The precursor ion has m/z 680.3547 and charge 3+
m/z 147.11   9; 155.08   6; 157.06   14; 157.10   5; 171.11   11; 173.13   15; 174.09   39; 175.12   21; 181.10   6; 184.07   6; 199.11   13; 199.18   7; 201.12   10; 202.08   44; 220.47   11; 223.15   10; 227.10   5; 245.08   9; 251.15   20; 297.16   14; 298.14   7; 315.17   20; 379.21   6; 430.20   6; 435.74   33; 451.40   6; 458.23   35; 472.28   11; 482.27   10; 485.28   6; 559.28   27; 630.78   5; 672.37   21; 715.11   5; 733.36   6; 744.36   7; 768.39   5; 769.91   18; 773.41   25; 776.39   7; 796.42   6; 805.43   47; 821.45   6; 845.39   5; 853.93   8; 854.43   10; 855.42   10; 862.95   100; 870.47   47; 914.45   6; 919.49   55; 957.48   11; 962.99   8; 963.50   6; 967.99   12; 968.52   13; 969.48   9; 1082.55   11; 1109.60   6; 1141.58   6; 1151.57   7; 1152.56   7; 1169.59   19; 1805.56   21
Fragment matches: y1 at 175.12, y3^2 at 181.10, y4 at 458.23, y5 at 559.28, y6 at 672.37, y7 at 773.41, y8 at 870.47, y8^2 at 435.74, y9 at 957.48, y15^2 at 769.91, y16^2 at 805.43, y17^2 at 862.95, y18^2 at 919.49, b2 at 202.08, b3 at 315.17, b4 at 430.20, b7 at 744.36, b10 at 969.48, b11 at 1082.55, b12 at 1169.59, y11-H2O at 1109.60, y16-H2O^2 at 796.42, y17-H2O^2 at 853.93, y17-NH3^2 at 854.43, b2-H2O at 184.07, b3-H2O at 297.16, b3-NH3 at 298.14, b12-H2O at 1151.57, b12-NH3 at 1152.56, a2 at 174.09, int PG at 155.08, int GL at 171.11, int SL-CO at 173.13, int PT at 199.11, int SL at 201.12
Shortlist:
* NSLDASRPAGLSPTLTPGER (confidence 99%)
Mods: none
Elemental formula: C85H143N27O31
Calculated monoisotopic mass: 2038.0443 Da
Precursor error: -1.0 ppm
Matched intensity: 75%
Bond coverage: 14 of 19
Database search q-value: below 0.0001
Protein: Transcription cofactor vestigial-like protein 4 (VGLL4, Q14135)

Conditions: Sample from Homo sapiens. Peptides were produced with trypsin as the protease. Fragmentation by HCD; spectra measured on Q Exactive HF-X.